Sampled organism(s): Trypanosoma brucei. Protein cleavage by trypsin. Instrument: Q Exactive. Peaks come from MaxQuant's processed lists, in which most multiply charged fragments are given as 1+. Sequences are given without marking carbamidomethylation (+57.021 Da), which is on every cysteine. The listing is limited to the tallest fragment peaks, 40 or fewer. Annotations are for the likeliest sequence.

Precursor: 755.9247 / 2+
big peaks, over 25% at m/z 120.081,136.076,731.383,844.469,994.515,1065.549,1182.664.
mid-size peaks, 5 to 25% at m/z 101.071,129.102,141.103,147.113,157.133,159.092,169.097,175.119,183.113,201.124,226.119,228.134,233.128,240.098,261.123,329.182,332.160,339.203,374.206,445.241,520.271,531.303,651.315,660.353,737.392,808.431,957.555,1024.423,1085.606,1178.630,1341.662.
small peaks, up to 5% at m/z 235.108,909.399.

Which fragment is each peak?
175.12 y1, 531.30 y4, 660.35 y5, 731.38 y6, 844.47 y7, 957.56 y8, 1085.61 y9, 1182.66 y10, 228.13 b3, 329.18 b4, 101.07 a2, 183.11 int. VT-18, 201.12 int. VT, 226.12 int. PQ, 339.20 int. PQL, 159.09 imm W

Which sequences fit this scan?
  GAVTPQLLAEAVWR [0.99]